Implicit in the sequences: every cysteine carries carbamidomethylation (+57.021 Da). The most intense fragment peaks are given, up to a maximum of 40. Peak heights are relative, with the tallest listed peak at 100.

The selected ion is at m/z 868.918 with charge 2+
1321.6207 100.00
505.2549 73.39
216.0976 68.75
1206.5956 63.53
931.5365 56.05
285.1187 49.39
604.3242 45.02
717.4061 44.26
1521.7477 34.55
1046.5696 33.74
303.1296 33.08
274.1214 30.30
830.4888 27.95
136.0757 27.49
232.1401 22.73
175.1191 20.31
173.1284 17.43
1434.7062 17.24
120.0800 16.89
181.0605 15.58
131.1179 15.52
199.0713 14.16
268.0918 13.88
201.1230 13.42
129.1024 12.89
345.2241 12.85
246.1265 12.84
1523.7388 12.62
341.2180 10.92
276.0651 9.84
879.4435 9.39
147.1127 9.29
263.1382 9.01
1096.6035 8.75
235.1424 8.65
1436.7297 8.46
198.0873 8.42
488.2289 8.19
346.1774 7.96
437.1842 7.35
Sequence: SQSIDCDTLLVCIGR (prob. 0.99)
Mods: only the fixed ones | Chemical formula: C70H121N21O26S2 | Bond coverage: 13 of 14 | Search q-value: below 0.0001 | Taxon: Schistosoma mansoni | Neutral mass: 1735.821 Da | Order not shown by the fragments: S1-Q2
Peak labels: 175.1191 y1; 232.1401 y2; 345.2241 y3; 505.2549 y4; 604.3242 y5; 717.4061 y6; 830.4888 y7; 931.5365 y8; 1046.5696 y9; 1206.5956 y10; 1321.6207 y11; 1434.7062 y12; 1521.7477 y13; 216.0976 b2; 303.1296 b3; 488.2289 y4-NH3; 198.0873 b2-H2O; 199.0713 b2-NH3; 285.1187 b3-H2O; 173.1284 internal SI-CO; 201.1230 internal SI; 246.1265 internal CI-CO; 274.1214 internal CI; 276.0651 internal DC

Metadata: The material is from Schistosoma mansoni. Sample details: material: male head; time: adult, 45 days after mouse infection; sex: male. enzyme=trypsin.